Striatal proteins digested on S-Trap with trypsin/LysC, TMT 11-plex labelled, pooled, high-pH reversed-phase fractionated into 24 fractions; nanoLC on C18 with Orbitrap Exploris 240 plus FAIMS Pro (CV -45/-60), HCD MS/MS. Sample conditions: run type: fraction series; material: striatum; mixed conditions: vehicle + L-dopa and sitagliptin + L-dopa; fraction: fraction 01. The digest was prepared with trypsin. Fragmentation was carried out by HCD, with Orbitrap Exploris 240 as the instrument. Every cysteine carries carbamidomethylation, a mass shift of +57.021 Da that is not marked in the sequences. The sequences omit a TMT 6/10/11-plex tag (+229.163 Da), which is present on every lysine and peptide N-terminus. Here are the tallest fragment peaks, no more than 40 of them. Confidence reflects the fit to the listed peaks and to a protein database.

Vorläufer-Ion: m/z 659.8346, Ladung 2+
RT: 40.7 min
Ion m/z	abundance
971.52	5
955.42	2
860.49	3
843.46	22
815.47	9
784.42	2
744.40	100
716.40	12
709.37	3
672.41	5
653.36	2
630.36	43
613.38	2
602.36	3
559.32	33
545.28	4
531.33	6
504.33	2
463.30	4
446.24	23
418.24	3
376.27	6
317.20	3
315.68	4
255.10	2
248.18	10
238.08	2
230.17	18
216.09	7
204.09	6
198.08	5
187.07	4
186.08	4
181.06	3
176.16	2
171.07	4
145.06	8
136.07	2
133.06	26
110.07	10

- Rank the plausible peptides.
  {"SEIANVQSGAN": "high"}

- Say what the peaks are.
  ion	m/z
b5	744.40
b4	630.36
b3	559.32
y1	133.06
b2	446.24
b6	843.46
cleaved tag	230.17
a5	716.40
a6	815.47
internal-SG	145.06
internal-QS	216.09
a3	531.33
y2	204.09
internal-QS-H2O	198.08
b7	971.52
y2-NH3	187.07
y2-H2O	186.08
b1	317.20
a4	602.36
a2	418.24

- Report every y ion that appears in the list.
  y1 and y2.

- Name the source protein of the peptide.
  Reticulon-4 (Rtn4, Q99P72), residues 870 to 880.

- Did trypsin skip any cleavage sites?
  No site was missed.